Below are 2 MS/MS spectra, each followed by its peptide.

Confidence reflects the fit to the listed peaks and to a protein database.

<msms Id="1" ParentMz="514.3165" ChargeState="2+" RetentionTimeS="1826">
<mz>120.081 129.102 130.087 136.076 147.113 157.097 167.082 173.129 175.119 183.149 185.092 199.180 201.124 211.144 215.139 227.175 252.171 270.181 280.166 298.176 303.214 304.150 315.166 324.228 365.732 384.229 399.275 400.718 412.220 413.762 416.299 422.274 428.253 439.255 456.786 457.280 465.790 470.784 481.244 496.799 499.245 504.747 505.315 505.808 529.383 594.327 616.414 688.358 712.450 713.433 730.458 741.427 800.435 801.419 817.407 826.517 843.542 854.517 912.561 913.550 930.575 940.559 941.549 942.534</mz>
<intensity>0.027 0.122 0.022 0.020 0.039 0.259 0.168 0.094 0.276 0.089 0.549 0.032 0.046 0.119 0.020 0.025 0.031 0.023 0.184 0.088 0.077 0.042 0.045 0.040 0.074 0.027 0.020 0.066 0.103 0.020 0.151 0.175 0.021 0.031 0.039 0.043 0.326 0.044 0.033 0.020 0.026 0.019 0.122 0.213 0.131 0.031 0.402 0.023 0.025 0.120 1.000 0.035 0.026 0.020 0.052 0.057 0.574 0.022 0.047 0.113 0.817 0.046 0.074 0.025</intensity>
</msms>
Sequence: PSINSILKR, 99%
Explained peaks:
175.119: y1 +R
303.214: y2 +K
416.299: y3 +L
529.383: y4 +I
616.414: y5 +S
730.458: y6 +N
365.732: y6^2
843.542: y7 +I
422.274: y7^2
930.575: y8 +S
465.790: y8^2
185.092: b2 +PS
298.176: b3 +I
412.220: b4 +N
399.275: y3-NH3
712.450: y6-H2O
713.433: y6-NH3
826.517: y7-NH3
413.762: y7-NH3^2
912.561: y8-H2O
913.550: y8-NH3
456.786: y8-H2O^2
457.280: y8-NH3^2
167.082: b2-H2O
280.166: b3-H2O
481.244: b5-H2O
594.327: b6-H2O
157.097: a2
270.181: a3
505.315: parent-H2O^2
505.808: parent-NH3^2
173.129: internal-SI-CO
199.180: internal-IL-CO
201.124: internal-SI
227.175: internal-IL
315.166: internal-SIN
428.253: internal-INSI

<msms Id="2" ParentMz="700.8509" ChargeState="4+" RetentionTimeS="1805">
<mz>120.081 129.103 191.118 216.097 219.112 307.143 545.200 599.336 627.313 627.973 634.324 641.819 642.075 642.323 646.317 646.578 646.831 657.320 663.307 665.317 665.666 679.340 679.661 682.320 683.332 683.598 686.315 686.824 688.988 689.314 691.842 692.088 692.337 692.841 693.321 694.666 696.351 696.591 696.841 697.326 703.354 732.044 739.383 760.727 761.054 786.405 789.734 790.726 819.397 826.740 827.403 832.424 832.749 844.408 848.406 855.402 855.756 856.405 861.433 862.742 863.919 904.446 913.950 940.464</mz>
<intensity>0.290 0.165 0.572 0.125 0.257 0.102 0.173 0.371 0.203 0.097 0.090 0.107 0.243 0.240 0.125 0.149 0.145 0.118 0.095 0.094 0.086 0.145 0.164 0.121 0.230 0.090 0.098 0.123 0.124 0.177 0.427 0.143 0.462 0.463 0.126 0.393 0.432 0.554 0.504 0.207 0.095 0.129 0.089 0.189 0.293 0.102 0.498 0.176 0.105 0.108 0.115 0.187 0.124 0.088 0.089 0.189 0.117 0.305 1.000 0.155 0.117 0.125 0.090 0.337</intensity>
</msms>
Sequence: AFSQSSSLIPHQRIHTGEKPYEC(+57.02)K, 90%
Explained peaks:
307.143: y2 +C(+57.02)K
940.464: y15^2
627.313: y15^3
760.727: y19^3
789.734: y20^3 +S
832.424: y21^3 +Q
861.433: y22^3 +S
219.112: b2 +AF
642.323: b12^2
129.103: y1-H2O
904.446: b9-NH3
191.118: a2
696.351: parent-H2O^4
696.591: parent-NH3^4
120.081: F immonium
696.841: parent-NH3^4 iso1

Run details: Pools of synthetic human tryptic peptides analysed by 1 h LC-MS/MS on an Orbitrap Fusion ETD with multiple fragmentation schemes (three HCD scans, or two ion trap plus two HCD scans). Fragmentation was carried out by HCD. Sample: chemically synthesised peptides.